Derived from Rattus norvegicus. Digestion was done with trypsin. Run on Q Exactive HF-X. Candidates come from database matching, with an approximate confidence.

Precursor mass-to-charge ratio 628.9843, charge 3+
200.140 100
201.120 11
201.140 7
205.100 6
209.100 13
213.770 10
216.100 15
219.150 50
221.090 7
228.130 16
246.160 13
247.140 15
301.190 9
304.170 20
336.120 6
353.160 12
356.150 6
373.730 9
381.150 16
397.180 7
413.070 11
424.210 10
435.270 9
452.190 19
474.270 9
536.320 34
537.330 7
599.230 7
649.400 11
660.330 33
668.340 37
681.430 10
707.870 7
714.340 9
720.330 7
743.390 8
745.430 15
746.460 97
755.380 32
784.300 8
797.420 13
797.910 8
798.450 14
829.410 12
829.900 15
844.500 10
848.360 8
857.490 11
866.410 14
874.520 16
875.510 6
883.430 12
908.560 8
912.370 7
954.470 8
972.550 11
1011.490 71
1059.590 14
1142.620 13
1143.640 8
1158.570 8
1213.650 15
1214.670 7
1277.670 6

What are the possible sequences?
NIGDAHAM(ox)GQQPITFLR
Probability: 99%

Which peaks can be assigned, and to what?
y3+ = 435.270, y4+ = 536.320, y5+ = 649.400, y6+ = 746.460, y6++ = 373.730, y7+ = 874.520, y9+ = 1059.590, y11+ = 1277.670, y12++ = 707.870, y13++ = 743.390, y15++ = 829.410, b2+ = 228.130, y7-NH3+ = 857.490, a2+ = 200.140, internal GDAH = 381.150

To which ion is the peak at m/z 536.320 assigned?
The ion at m/z 536.320 is y4+, corresponding to the last 4 residues (TFLR), charge 1+.